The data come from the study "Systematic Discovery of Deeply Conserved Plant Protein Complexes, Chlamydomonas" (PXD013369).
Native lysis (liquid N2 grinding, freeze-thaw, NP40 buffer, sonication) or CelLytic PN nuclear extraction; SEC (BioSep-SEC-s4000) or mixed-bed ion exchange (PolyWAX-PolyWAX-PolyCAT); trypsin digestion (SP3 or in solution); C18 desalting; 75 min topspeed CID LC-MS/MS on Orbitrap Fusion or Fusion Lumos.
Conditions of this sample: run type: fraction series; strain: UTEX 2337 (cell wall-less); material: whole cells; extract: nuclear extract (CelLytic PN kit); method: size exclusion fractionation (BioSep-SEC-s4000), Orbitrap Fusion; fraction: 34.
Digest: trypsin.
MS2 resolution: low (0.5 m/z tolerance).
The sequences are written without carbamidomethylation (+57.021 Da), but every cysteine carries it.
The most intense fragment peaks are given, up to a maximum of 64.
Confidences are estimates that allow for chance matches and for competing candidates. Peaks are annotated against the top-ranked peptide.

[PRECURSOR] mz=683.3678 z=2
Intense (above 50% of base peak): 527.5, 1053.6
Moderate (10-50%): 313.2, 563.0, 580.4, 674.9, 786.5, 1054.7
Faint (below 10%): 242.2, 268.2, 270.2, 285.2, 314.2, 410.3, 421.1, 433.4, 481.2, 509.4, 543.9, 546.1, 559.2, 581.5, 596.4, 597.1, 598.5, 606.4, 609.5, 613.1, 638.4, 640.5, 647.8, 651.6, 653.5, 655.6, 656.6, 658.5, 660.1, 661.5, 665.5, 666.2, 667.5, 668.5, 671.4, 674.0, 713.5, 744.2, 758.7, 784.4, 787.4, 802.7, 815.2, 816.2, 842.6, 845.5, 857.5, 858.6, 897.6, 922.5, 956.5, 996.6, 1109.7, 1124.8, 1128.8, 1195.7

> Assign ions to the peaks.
{"y11": 1053.6, "y11 2+": 527.5, "y11 iso1": 1054.7, "y8": 786.5, "b4": 313.2, "y12 2+": 563.0, "b7": 580.4, "b3": 242.2, "y13 2+": 598.5, "a4": 285.2, "y9": 857.5, "y8 iso1": 787.4, "b6": 509.4, "b5": 410.3, "y7-H2O": 671.4, "y10": 956.5, "y9 iso1": 858.6, "b7 iso1": 581.5, "y13": 1195.7}

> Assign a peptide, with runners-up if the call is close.
* AVAAPVAPAAEAEAK [0.99]

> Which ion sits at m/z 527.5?
You are looking at y11 2+ at m/z 527.5, which corresponds to the last 11 residues (PVAPAAEAEAK), charge 2+.